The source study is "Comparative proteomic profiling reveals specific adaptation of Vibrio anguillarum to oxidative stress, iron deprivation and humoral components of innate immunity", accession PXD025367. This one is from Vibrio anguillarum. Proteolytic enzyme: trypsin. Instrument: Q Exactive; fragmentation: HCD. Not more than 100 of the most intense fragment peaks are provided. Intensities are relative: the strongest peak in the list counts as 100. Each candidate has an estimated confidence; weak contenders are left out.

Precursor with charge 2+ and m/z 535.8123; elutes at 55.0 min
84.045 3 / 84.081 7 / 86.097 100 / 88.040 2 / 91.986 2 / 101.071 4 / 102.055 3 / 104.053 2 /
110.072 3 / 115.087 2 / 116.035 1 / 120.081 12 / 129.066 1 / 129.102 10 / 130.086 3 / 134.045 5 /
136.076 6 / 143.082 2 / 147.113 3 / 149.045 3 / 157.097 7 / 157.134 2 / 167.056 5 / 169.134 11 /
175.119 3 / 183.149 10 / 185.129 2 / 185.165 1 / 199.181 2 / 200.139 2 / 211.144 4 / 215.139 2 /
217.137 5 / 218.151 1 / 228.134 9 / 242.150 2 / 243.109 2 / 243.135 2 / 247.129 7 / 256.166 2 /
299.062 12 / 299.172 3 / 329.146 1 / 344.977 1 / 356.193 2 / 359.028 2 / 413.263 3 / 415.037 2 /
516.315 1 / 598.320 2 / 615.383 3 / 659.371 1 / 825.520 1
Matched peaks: 84.045: imm(E-H2O); 84.081: imm(K-NH3); 86.097: imm(L/I); 101.071: imm(Q); 102.055: imm(E); 115.087: int AA-CO; 129.102: a1; 130.086: y1-NH3; 143.082: int AA; 147.113: y1; 157.097: b1; 157.134: int AI-CO; 185.129: int AI; 200.139: a2; 218.151: y2; 228.134: b2; 242.150: int QI; 256.166: int AAI; 299.172: b3; 329.146: int AEQ; 659.371: y6
Ranked matches:
1. (+43.01)-LAAIAEQIAK [40%]
2. other [60%]